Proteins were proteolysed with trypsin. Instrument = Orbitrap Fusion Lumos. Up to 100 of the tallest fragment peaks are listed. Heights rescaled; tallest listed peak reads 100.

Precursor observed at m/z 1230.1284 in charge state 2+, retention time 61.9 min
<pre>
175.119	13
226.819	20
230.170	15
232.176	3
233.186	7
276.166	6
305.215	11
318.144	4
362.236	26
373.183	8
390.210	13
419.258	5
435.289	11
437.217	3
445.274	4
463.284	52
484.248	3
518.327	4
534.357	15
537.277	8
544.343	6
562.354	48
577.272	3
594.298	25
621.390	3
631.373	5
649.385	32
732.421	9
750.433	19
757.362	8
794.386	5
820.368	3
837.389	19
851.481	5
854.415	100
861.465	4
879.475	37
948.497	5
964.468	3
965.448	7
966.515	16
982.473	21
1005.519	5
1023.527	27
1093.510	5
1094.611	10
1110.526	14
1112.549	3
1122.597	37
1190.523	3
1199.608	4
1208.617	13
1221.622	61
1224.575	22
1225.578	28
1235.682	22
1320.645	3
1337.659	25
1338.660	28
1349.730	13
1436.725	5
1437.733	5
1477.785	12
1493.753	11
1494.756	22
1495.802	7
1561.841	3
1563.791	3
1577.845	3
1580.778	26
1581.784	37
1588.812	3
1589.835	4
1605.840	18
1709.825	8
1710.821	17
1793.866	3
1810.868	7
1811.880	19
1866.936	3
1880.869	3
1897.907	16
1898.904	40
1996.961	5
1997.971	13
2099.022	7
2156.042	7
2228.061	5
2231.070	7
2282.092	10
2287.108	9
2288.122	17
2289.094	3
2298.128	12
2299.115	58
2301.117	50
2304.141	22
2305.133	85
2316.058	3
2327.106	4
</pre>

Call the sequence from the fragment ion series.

Taking the precursor at m/z 1230.1284 with its charge of 2+, we get a neutral mass of 2458.242 Da.

In the y series, reading runs from the C-terminus and begins at water plus a proton (19.018):
y1 175.119: +156.101 = R
y2 276.166: +101.047 = T
y3 390.210: +114.044 = N
y4 537.277: +147.067 = F
y5 594.298: +57.021 = G
y6 757.362: +163.064 = Y
y7 854.415: +97.053 = P
y8 982.473: +128.058 = Q
y9 1110.526: +128.053 = Q
y10 1224.575: +114.049 = N
y11 1337.659: +113.084 = L/I
y12 1436.725: +99.066 = V
y13 1493.753: +57.028 = G
y14 1580.778: +87.025 = S
y15 1709.825: +129.047 = E
y16 1810.868: +101.043 = T
y17 1897.907: +87.039 = S
y18 1996.961: +99.054 = V
From the end of the y ladder to the whole peptide (MH+): 462.29 = possibly A + S, or G + T, after taking off the terminal +304.21 (order not shown)

b-ion ladder, read starting at the N-terminus, from a single proton (1.007):
b1 362.236: +361.229 = G with the terminal +304.21
b2 463.284: +101.048 = T
b3 562.354: +99.070 = V
b4 649.385: +87.031 = S
b5 750.433: +101.048 = T
b6 879.475: +129.042 = E
b7 966.515: +87.040 = S
b8 1023.527: +57.012 = G
b9 1122.597: +99.070 = V
b10 1235.682: +113.085 = L/I
b11 1349.730: +114.048 = N
b12 1477.785: +128.055 = Q
b13 1605.840: +128.055 = Q

Matched peptide: [+304.2071]-GTVSTESGVLNQQPYGFNTR. Calculated mass: 2458.241 Da. The steps do not tell L from I, so the letters chosen there are not shown by the ladders.

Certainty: 99%
Labelled peaks:
175.12 y1+
276.17 y2+
305.22 tag ion
318.14 int. PYG
362.24 b1+
373.18 y3-NH3+
390.21 y3+
435.29 a2+
445.27 b2-H2O+
463.28 b2+
484.25 int. LNQQ
534.36 a3+
537.28 y4+
544.34 b3-H2O+
562.35 b3+
577.27 y5-NH3+
594.30 y5+
621.39 a4+
631.37 b4-H2O+
649.39 b4+
732.42 b5-H2O+
750.43 b5+
757.36 y6+
837.39 y7-NH3+
851.48 a6+
854.42 y7+
861.47 b6-H2O+
879.48 b6+
948.50 b7-H2O+
964.47 y8-H2O+
965.45 y8-NH3+
966.52 b7+
982.47 y8+
1005.52 b8-H2O+
1023.53 b8+
1093.51 y9-NH3+
1110.53 y9+
1122.60 b9+
1221.62 precursor-NH3++
1224.58 y10+
1225.58 y10+ isotope
1235.68 b10+
1320.65 y11-NH3+
1337.66 y11+
1338.66 y11+ isotope
1349.73 b11+
1436.73 y12+
1437.73 y12+ isotope
1477.79 b12+
1493.75 y13+
1577.85 a13+
1580.78 y14+
1581.78 y14+ isotope
1588.81 b13-NH3+
1605.84 b13+
1709.83 y15+
1810.87 y16+
1880.87 y17-NH3+
1897.91 y17+
1996.96 y18+